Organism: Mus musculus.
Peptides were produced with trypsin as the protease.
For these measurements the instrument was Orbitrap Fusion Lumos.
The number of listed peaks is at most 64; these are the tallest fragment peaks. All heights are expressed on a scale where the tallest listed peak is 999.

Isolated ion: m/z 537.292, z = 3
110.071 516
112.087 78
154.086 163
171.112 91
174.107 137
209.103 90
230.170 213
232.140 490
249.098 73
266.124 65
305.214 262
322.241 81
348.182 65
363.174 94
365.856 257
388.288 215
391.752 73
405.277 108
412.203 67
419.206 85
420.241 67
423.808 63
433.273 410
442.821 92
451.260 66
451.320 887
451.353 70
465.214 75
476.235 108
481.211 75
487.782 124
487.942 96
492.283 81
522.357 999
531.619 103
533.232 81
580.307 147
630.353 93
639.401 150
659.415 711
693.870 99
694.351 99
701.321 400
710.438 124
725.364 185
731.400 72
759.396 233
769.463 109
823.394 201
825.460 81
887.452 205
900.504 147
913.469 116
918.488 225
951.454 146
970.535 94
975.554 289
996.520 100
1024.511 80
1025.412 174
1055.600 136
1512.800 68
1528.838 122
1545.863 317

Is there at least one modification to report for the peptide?
Yes, list a TMTpro tag on the N-terminus, oxidation on M2 and a TMTpro tag on K8.

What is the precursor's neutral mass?
Multiplying (m/z − 1.00728) by 3 gives a neutral mass of 1608.854 Da.

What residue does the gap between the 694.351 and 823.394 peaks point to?
The spacing comes out at 129.043. That corresponds to glutamate (E), residue mass 129.043.

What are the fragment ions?
110.071 (H immonium), 305.214 (cleaved tag), 405.277 (a1), 433.273 (b1), 451.320 (y1), 522.357 (y2), 531.619 (precursor-NH3³⁺), 580.307 (b2), 630.353 (b3-CH4SO), 659.415 (y3), 694.351 (b3), 759.396 (b4-CH4SO), 769.463 (y4-H2O), 823.394 (b4), 887.452 (b5-CH4SO), 951.454 (b5), 1024.511 (b6-CH4SO)

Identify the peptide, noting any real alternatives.
(tmtpro)-QM(ox)NEQHAK(tmtpro) [99%]

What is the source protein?
Cerebellar degeneration-related protein 2 (Cdr2, P97817), residues 74 to 81.

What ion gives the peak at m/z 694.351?
Peak m/z 694.351 -> b3: the first 3 residues (QMN), charge 1+.

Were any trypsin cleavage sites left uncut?
The peptide contains none.